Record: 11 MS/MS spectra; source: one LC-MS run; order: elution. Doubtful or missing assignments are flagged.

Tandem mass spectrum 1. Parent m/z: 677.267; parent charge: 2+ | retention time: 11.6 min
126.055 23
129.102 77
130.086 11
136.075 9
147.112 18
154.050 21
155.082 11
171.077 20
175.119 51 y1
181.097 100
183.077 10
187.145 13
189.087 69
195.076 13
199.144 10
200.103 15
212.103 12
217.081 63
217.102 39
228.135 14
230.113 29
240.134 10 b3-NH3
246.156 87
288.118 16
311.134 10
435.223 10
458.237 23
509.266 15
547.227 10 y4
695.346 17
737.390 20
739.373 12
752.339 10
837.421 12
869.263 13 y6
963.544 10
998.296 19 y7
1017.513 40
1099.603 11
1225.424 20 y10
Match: KGAVEC[+58.0055]C[+58.0055]PNC[+58.0055]R
Est. probability: 90%
Runners-up: none in contention

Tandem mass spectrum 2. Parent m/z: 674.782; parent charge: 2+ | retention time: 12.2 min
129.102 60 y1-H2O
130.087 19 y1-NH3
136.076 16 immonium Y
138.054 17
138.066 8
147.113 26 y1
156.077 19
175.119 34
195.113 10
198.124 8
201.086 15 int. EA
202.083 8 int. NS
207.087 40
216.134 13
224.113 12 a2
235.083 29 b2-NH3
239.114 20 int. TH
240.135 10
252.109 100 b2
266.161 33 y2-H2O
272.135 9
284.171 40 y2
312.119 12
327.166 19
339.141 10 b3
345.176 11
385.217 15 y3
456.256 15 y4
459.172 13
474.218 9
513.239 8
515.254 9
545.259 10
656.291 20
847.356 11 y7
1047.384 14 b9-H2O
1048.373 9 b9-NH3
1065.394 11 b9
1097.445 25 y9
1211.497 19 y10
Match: HNSYTC[+58.0055]EATHK
Est. probability: 90%
Runners-up: none in contention

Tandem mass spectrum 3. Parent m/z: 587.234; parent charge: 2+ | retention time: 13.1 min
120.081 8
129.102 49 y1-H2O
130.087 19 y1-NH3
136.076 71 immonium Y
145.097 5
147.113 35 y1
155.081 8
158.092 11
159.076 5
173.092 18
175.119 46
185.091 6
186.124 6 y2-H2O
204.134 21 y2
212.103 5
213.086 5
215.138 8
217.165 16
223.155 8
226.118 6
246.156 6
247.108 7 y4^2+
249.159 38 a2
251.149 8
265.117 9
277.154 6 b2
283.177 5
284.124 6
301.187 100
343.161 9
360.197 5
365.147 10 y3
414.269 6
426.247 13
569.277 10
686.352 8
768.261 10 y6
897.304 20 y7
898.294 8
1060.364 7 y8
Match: LYEC[+58.0055]NQC[+58.0055]GK
Est. probability: 85%
Runners-up: IYEC[+58.0055]NQC[+58.0055]GK (5%)

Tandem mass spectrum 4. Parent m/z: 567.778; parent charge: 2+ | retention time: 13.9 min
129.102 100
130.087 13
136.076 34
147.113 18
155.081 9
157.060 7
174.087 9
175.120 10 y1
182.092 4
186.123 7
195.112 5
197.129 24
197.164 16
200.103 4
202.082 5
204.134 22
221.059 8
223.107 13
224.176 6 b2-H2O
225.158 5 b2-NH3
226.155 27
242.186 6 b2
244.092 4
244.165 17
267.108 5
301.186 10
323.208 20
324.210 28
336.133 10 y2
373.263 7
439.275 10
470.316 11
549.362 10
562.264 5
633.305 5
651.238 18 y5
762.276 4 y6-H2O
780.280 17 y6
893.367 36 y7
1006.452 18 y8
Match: KLLEGEEC[+58.0055]R
Est. probability: 90%
Runners-up: none in contention

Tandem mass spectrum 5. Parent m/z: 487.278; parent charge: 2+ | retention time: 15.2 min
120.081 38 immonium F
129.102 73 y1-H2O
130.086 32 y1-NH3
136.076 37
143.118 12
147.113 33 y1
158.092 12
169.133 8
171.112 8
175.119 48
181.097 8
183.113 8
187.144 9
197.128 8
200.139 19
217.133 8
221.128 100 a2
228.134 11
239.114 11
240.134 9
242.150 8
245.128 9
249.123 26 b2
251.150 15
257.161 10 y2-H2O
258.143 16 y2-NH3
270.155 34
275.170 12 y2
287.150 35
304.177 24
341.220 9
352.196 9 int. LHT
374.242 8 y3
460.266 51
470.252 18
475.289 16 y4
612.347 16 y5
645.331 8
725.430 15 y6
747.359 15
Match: TFLHTVQK
Est. probability: 99%
Runners-up: none in contention
Bond coverage: 6 of 7

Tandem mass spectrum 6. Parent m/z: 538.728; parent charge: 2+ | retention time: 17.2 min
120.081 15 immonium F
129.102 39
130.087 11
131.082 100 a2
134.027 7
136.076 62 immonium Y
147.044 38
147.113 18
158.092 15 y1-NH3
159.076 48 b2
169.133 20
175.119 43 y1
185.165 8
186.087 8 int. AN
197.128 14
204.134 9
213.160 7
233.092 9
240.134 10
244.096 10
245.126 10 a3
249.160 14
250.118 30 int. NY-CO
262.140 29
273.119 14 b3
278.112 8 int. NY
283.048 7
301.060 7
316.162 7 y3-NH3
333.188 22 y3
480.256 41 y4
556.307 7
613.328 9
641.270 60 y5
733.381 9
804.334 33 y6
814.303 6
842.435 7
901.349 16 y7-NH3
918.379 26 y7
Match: SANYC[+58.0055]FASR
Est. probability: 90%
Runners-up: none in contention

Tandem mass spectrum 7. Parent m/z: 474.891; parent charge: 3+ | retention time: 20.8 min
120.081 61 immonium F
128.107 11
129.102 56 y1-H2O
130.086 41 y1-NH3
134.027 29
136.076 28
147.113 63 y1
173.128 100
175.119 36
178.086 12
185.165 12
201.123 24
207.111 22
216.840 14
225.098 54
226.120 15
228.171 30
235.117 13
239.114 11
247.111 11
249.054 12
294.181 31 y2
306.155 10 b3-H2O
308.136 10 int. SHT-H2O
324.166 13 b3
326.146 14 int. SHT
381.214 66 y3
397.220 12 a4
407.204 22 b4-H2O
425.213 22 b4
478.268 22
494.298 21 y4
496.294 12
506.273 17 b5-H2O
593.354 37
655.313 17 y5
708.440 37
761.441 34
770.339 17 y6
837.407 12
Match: VSHTVEDC[+58.0055]LSFK
Est. probability: 90%
Runners-up: none in contention

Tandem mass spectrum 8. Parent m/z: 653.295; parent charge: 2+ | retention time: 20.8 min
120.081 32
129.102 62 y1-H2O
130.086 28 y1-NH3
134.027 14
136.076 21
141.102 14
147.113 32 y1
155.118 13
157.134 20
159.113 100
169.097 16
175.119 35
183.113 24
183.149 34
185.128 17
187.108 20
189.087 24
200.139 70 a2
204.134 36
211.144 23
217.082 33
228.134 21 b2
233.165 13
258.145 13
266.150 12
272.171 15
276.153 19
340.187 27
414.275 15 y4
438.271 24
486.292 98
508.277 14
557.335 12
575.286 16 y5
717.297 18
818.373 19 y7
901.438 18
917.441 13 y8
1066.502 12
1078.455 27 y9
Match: NLC[+58.0055]VNEC[+58.0055]GPLK
Est. probability: 90%
Runners-up: none in contention

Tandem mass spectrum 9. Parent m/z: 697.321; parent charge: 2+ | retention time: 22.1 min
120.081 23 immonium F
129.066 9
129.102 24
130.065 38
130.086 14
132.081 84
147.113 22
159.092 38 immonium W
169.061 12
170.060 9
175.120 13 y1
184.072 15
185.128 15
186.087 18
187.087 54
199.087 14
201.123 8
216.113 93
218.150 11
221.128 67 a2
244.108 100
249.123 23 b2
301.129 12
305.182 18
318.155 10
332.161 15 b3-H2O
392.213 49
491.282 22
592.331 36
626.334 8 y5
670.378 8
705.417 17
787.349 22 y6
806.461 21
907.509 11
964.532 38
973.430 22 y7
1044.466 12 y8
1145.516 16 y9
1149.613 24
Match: TFTAWC[+58.0055]NSHLR
Est. probability: 90%
Runners-up: none in contention

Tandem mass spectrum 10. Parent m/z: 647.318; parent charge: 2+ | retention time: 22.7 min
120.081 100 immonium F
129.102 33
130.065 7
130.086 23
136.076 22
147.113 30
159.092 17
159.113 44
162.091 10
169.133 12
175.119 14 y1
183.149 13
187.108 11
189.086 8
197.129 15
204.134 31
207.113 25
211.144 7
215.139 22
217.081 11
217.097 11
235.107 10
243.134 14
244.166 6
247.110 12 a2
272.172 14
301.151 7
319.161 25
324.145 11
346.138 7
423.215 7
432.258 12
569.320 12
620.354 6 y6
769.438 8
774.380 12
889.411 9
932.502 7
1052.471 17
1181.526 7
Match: IC[+58.0055]DGVQFGAGIR
Est. probability: 60%
Runners-up: anything else (40%)

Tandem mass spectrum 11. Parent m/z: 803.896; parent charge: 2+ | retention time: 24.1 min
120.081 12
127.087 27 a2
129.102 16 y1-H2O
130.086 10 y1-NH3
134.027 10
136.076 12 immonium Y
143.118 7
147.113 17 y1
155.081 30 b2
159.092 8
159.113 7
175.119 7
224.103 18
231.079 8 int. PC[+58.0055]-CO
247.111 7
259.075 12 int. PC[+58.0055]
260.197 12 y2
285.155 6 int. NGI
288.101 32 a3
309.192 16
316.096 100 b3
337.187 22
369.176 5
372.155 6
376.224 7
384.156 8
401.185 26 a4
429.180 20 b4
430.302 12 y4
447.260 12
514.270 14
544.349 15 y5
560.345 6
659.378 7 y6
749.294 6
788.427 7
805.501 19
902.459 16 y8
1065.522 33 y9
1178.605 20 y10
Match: GPC[+58.0055]IIYNEDNGIIK
Est. probability: 90%
Runners-up: none in contention

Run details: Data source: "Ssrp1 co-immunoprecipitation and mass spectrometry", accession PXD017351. The sample was obtained from Mus musculus. The study asks how the histone H2A/H2B chaperone FACT silences endogenous retroviruses in mouse embryonic stem cells. To find Ssrp1 interaction partners, HA-tagged Ssrp1 was immunoprecipitated from mouse embryonic stem cells and compared with cells expressing the HA tag alone. Experimental condition: strain: E14 embryonic stem cells; material: cells; treatment: control: 3HA tag only (empty pCAG-3HA); extract: anti-HA immunoprecipitation. Protease used: trypsin. The measurements used Q Exactive as the mass spectrometer and HCD for fragmentation.